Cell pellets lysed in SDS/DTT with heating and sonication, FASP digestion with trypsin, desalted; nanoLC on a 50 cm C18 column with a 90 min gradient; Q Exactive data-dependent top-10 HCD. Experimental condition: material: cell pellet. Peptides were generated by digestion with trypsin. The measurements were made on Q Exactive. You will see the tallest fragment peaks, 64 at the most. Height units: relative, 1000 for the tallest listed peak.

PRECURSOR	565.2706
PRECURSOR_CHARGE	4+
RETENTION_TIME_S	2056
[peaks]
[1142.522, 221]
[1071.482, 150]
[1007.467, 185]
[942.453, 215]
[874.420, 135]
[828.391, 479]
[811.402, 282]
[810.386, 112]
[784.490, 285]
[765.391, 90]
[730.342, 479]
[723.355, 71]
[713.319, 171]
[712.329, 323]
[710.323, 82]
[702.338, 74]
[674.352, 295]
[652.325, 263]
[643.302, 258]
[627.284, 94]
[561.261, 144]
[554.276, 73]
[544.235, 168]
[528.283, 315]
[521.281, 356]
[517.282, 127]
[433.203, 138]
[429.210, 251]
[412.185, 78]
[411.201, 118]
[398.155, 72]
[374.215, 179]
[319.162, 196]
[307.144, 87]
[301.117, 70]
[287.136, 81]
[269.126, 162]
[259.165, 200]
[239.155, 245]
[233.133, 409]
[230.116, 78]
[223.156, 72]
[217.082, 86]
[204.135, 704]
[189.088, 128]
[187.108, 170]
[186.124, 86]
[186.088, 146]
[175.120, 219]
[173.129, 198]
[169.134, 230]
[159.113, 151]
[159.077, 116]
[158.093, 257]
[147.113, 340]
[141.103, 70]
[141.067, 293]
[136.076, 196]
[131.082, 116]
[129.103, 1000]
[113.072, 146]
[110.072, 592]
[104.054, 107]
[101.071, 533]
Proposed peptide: KNADVDSVGTQADM(+15.99)HLQNNGK - good
Modifications: oxidation on M14
Formula: C90H148N30O36S
Monoisotopic mass: 2257.0393 Da
Matched intensity: 46%
Bond coverage: 6 of 20
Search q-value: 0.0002
Protein match: Uncharacterized protein TP-0789 domain-containing protein (TPHV1_60063, A0A0B7H1H6)
Residues: 32-52
Observed mass: 2257.053 Da
Fragment ions:
* 101.071 = imm Q
* 104.054 = imm M
* 110.072 = imm H
* 113.072 = b2-H2O++
* 129.103 = y1-H2O
* 147.113 = y1
* 186.124 = y2-H2O
* 187.108 = y2-NH3
* 204.135 = y2
* 269.126 = internal-GTQ-H2O
* 287.136 = internal-GTQ
* 301.117 = internal-NAD
* 411.201 = b4-H2O
* 412.185 = b4-NH3
* 429.210 = b4
* 528.283 = b5
* 627.284 = y11-H2O++
* 643.302 = b6
* 712.329 = b7-H2O
* 713.319 = b7-NH3
* 730.342 = b7
* 811.402 = b8-H2O
Probably mixed in: M(+15.99)IINHNM(+15.99)SAMFAQR/3 at m/z 565.93, with y1 175.120, b3 374.215, y4 521.281, y5 652.325, y9 1071.482